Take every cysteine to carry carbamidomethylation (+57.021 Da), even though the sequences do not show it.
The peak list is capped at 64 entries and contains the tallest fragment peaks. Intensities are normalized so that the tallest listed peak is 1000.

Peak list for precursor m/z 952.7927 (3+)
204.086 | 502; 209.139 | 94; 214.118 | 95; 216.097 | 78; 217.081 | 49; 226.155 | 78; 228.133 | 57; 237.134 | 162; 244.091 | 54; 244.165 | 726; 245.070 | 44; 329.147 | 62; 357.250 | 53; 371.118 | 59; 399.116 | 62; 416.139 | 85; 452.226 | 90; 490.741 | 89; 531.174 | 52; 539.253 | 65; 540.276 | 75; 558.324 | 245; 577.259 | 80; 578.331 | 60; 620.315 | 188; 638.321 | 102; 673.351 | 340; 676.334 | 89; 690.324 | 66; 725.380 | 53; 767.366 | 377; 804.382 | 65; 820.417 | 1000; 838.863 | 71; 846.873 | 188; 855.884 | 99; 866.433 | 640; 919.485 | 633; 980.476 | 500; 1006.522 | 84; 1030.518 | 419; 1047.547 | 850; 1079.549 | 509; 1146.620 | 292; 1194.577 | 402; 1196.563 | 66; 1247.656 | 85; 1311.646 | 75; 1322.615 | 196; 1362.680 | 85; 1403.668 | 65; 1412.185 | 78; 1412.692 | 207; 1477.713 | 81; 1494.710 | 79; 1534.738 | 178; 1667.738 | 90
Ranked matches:
1. SQVHSVEVNVDQGDDTVQVFDSNLPK (99%)
PTMs: none
Formula: C121H190N34O46
Monoisotopic mass: 2855.3573 Da
Precursor mass error: -0.4 ppm
Share of listed intensity explained: 83%
Cleavages seen: 21 of 25
Neutral mass: 2855.356 Da
Residues the ladder does not order: S1-Q2, V3-H4, S22-N23, P25-K26
Explained peaks:
204.086 | 502 = n/a; 209.139 | 94 = VH-CO internal; 214.118 | 95 = VN internal; 216.097 | 78 = b2; 217.081 | 49 = DT internal; 226.155 | 78 = y2-H2O; 228.133 | 57 = QV internal; 237.134 | 162 = VH internal; 244.091 | 54 = DQ internal; 244.165 | 726 = y2; 245.070 | 44 = n/a; 329.147 | 62 = NVD internal; 357.250 | 53 = y3; 371.118 | 59 = n/a; 399.116 | 62 = n/a; 416.139 | 85 = DQGD internal; 452.226 | 90 = b4; 490.741 | 89 = b9^2+; 531.174 | 52 = n/a; 539.253 | 65 = b5; 540.276 | 75 = b10^2+; 558.324 | 245 = y5; 577.259 | 80 = n/a; 578.331 | 60 = n/a; 620.315 | 188 = b6-H2O; 638.321 | 102 = b6; 673.351 | 340 = y6; 676.334 | 89 = n/a; 690.324 | 66 = b13^2+; 725.380 | 53 = n/a; 767.366 | 377 = b7; 804.382 | 65 = n/a; 820.417 | 1000 = y7; 838.863 | 71 = n/a; 846.873 | 188 = b16-H2O^2+; 855.884 | 99 = b16^2+; 866.433 | 640 = b8; 919.485 | 633 = y8; 980.476 | 500 = b9; 1006.522 | 84 = n/a; 1030.518 | 419 = y9-NH3; 1047.547 | 850 = y9; 1079.549 | 509 = b10; 1146.620 | 292 = y10; 1194.577 | 402 = b11; 1196.563 | 66 = n/a; 1247.656 | 85 = y11; 1311.646 | 75 = n/a; 1322.615 | 196 = b12; 1362.680 | 85 = y12; 1403.668 | 65 = n/a; 1412.185 | 78 = n/a; 1412.692 | 207 = n/a; 1477.713 | 81 = y13; 1494.710 | 79 = n/a; 1534.738 | 178 = y14; 1667.738 | 90 = n/a

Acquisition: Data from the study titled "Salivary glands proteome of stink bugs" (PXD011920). Sample conditions: material: salivary glands (mature females); extract: soluble protein, trypsin digest. Digestion of the proteins employed trypsin. Measured on Q Exactive Plus.